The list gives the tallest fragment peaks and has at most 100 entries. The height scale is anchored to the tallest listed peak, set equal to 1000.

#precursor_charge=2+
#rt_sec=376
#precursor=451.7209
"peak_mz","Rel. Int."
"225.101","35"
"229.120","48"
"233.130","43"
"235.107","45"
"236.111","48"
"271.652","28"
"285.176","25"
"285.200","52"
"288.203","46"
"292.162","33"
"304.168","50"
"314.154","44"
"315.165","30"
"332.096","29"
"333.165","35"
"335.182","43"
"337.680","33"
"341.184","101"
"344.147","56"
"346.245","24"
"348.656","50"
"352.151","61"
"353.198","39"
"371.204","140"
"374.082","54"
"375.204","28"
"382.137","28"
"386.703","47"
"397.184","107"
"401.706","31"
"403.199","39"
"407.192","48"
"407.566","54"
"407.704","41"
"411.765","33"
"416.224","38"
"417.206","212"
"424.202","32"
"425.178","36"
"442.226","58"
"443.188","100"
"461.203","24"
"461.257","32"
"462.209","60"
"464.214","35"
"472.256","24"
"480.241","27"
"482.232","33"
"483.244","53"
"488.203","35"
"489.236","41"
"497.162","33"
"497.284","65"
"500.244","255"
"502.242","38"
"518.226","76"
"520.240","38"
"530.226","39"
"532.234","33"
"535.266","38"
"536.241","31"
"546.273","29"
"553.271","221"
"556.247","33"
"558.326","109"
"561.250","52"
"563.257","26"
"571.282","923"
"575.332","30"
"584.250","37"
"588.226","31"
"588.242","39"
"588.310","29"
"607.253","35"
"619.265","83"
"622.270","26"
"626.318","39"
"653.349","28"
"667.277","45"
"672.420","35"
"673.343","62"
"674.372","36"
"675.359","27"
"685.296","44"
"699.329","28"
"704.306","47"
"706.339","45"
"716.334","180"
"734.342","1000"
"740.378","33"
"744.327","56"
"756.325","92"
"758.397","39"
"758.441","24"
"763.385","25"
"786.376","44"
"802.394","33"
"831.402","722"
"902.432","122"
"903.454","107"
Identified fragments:
371.204,y3
500.244,y4
571.282,y5
734.342,y6
831.402,y7
403.199,b4
532.234,b5
619.265,b6
756.325,b7
353.198,y3-18
482.232,y4-18
553.271,y5-18
716.334,y6-18
407.192,y7-18^2+
314.154,b3-18
304.168,a3
375.204,a4
902.432,p
235.107,internal-YA
425.178,internal-AESH
461.203,internal-PYAE
Sequence: APYAESHK (confidence 0.99)
Mods: none
Elemental formula: C40H59N11O13
Calculated monoisotopic mass: 901.4294 Da
Error: -2.4 ppm
Explained intensity: 54%
Backbone bonds with an ion: 7 of 7
Precursor neutral mass: 901.427 Da
Order taken from the database: none

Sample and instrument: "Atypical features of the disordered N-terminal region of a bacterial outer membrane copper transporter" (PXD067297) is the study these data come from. The sample was taken from Caulobacter vibrioides NA1000. Sample conditions: strain: NA1000; medium: PYE. The peptides result from digestion with trypsin. Data acquired on timsTOF Pro.